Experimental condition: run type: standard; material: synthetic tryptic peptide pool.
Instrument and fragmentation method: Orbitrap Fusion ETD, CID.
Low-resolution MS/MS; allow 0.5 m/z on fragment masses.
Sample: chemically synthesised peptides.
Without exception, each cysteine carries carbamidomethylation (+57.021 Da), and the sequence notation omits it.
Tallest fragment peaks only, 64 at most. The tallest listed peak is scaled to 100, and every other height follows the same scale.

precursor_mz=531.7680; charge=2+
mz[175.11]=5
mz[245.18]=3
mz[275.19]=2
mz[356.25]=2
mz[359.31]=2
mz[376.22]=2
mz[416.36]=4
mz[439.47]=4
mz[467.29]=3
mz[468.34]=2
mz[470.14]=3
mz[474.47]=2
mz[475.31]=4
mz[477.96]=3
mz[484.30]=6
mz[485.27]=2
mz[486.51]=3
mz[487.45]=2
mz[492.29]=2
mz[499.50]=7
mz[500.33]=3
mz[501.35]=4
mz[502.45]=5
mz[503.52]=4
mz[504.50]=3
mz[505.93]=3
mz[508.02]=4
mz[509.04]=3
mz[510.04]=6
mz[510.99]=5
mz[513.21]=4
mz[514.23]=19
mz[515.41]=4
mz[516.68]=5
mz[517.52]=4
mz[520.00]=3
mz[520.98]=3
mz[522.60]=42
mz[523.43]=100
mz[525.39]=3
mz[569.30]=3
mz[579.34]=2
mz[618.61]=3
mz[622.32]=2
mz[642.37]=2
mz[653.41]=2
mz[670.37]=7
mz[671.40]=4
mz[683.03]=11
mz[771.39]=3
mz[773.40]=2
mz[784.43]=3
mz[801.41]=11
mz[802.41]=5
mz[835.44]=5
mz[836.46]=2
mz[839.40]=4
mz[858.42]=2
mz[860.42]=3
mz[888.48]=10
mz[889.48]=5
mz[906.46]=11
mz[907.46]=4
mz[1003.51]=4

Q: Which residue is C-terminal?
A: Arginine, R.

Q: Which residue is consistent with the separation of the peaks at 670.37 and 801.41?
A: Taking the difference yields 131.04, in agreement with methionine (M), residue mass 131.04.

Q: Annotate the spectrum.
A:
175.11: y1
245.18: y2-NH3
356.25: b3
376.22: y3-NH3
467.29: b4-NH3
484.30: b4
485.27: b4 isotope
522.60: parent-H2O 2+
579.34: y4
642.37: a5
653.41: b5-NH3
670.37: b5
671.40: b5 isotope
773.40: a6
784.43: b6-NH3
801.41: b6
802.41: b6 isotope
835.44: y6
836.46: y6 isotope
860.42: a7
888.48: b7
906.46: y7
907.46: y7 isotope

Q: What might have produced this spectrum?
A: RAQQWMSR
Confidence: 0.99

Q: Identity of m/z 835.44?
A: m/z 835.44 corresponds to y6, i.e. the last 6 residues (QQWMSR), charge 1+.

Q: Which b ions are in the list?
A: b3, b4, b5, b6 and b7.

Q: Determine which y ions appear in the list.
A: y1, y4, y6 and y7.